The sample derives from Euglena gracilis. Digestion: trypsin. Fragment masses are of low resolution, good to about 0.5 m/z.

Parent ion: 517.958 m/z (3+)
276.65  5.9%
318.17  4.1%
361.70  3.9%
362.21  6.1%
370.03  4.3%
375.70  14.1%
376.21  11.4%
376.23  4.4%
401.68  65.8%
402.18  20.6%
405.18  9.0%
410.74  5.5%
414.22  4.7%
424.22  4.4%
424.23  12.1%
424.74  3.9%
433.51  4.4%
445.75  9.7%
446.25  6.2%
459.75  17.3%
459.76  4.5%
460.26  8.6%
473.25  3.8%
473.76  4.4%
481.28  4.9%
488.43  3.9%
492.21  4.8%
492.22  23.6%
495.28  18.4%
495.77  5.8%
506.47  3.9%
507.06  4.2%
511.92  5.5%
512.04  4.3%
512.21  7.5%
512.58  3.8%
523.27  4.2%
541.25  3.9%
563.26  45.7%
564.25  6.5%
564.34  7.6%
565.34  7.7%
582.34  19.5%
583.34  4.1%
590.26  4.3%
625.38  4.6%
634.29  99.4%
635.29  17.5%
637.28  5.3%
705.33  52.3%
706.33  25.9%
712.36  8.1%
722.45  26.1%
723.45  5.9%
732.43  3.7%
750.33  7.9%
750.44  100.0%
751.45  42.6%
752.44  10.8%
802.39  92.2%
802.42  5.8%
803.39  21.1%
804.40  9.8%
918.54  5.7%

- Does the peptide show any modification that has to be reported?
  No, none to report.

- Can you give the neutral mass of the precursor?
  The value is 1550.852 Da, the product of (m/z − 1.00728) and 3.

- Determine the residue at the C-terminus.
  R = arginine.

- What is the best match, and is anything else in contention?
  KVRPTPAPAAASTER (99%)

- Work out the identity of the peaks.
  b7(2+): 375.70
y8(2+): 401.68
y3: 405.18
b8(2+): 424.23
b9(2+): 459.75
b4: 481.28
y4: 492.22
b10(2+): 495.28
y5: 563.26
b5: 582.34
b5+i: 583.34
y6: 634.29
y6+i: 635.29
y7: 705.33
y7+i: 706.33
y14(2+): 712.36
b7-18: 732.43
b7: 750.44
b7+i: 751.45
y8: 802.39
b9: 918.54

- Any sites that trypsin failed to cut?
  1 in total, after K1.

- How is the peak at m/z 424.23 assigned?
  That's b8(2+) at m/z 424.23, in other words the first 8 residues (KVRPTPAP), charge 2+.

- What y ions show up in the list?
  y3, y4, y5, y6, y7, y8 and y14.

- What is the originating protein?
  Chloroplast light-harvesting complex I protein (Lhca9, A8HPE0), residues 160 to 174.